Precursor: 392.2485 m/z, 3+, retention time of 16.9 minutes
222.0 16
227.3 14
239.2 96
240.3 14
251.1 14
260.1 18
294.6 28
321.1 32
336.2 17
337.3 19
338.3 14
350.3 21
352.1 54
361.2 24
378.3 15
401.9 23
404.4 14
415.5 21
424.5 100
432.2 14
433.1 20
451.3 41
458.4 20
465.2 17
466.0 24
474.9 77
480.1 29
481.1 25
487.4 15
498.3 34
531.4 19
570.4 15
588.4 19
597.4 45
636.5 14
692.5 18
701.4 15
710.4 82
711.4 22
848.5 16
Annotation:
260.1,y2
361.2,y3
498.3,y4
597.4,y5
710.4,y6
424.5,y7++
474.9,y8++
531.4,y9++
227.3,b2
465.2,b4
458.4,b8++
711.4,y6 iso1
Peptide: LITHLVHTLK - 99%
Molecular formula: C55H95N15O13 | Theoretical neutral mass: 1173.7234 Da | Precursor mass error: +0.2 ppm | Cleavages seen: 8 of 9 | Protein match: Acetyl-CoA acetyltransferase homolog, mitochondrial (kat-1, Q22100) | Protein positions: 374-383 | Observed mass: 1173.724 Da | Stretches of unproven order: L9-K10

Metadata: organism=Caenorhabditis elegans. Sample conditions: strain: N2; genotype: wild type; material: whole worms; time: young adult; extract: amyloid enrichment (water-recovered, NaCl-precipitated insoluble fraction). Proteolysis: trypsin. Instrument and fragmentation method: Orbitrap Fusion Lumos, HCD. Fragment masses are of low resolution, good to about 0.5 m/z.